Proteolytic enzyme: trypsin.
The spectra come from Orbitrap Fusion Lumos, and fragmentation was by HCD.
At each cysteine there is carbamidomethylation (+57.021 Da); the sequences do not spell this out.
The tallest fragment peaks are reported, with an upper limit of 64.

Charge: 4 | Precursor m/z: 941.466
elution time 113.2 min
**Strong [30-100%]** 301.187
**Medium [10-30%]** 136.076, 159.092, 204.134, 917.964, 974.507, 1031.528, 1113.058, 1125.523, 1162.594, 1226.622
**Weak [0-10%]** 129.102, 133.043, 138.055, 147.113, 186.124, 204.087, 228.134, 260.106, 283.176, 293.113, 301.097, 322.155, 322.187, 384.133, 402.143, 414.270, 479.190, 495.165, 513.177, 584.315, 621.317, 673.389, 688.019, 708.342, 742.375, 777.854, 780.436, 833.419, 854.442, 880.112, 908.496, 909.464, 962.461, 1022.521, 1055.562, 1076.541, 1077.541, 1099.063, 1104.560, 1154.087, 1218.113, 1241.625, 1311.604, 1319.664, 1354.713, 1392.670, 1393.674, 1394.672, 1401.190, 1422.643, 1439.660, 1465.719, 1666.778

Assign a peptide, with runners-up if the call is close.
AVRQEPVQFGEIGGHTQINYVQWYECGTTIPGK [secure]

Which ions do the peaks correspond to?
* 147.113 = y(1)
* 204.134 = y(2)
* 301.187 = y(3)
* 414.270 = y(4)
* 673.389 = y(7)
* 833.419 = y(8)
* 962.461 = y(9)
* 1125.523 = y(10)
* 1311.604 = y(11)
* 1439.660 = y(12)
* 584.315 = b(5)
* 780.436 = b(7)
* 908.496 = b(8)
* 1055.562 = b(9)
* 1241.625 = b(11)
* 621.317 = b(11)^2
* 1354.713 = b(12)
* 917.964 = b(17)^2
* 974.507 = b(18)^2
* 1031.528 = b(19)^2
* 688.019 = b(19)^3
* 1113.058 = b(20)^2
* 742.375 = b(20)^3
* 1162.594 = b(21)^2
* 1226.622 = b(22)^2
* 1319.664 = b(23)^2
* 880.112 = b(23)^3
* 1401.190 = b(24)^2
* 1465.719 = b(25)^2
* 129.102 = y(1)-H2O
* 186.124 = y(2)-H2O
* 283.176 = y(3)-H2O
* 1422.643 = y(12)-NH3
* 1022.521 = b(19)-H2O^2
* 1154.087 = b(21)-NH3^2
* 1218.113 = b(22)-NH3^2
* 1392.670 = b(24)-NH3^2
* 1666.778 = b(29)-NH3^2
* 228.134 = int VQ
* 293.113 = int YE
* 479.190 = int WYE
* 133.043 = Imm-C(cam)
* 136.076 = Imm-Y
* 159.092 = Imm-W

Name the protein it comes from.
Target of Nesh-SH3 (ABI3BP, Q7Z7G0), residues 1035 to 1067.

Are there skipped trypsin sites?
Yes, 1: after R3.

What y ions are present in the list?
y1, y2, y3, y4, y7, y8, y9, y10, y11 and y12.